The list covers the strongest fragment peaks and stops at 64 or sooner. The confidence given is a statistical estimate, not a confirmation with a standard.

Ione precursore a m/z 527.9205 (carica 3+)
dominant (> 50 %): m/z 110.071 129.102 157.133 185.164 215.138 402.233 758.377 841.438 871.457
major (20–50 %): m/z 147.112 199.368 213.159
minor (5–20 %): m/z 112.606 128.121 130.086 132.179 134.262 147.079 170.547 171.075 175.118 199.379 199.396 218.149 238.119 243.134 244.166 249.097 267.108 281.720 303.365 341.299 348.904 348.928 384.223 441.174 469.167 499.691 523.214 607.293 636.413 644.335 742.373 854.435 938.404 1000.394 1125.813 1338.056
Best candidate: LESDEHLNNQPSAK - almost certain, 99%
PTMs: none | Formula: C65H104N20O26 | Share of listed intensity explained: 50% | Backbone bonds with an ion: 7 of 13 | Precursor neutral mass: 1580.740 Da
Fragment assignments: {"402.233": "y_4", "215.138": "a_2", "110.071": "immonium H", "758.377": "y_7", "129.102": "y_1-H2O", "871.457": "y_8", "147.112": "y_1", "218.149": "y_2", "469.167": "internal SDEH", "644.335": "y_6", "130.086": "y_1-NH3", "267.108": "internal EH", "249.097": "internal EH-H2O", "243.134": "b_2", "854.435": "y_8-NH3", "384.223": "y_4-H2O"}

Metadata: Organism: Schistosoma mansoni. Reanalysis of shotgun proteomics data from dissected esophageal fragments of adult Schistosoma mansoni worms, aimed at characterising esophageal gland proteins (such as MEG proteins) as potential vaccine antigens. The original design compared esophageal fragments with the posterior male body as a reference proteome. Conditions of this sample: material: esophageal fragment of adult worm; time: adult, 45 days after mouse infection. Enzyme: trypsin. Source instrument: Q Exactive HF.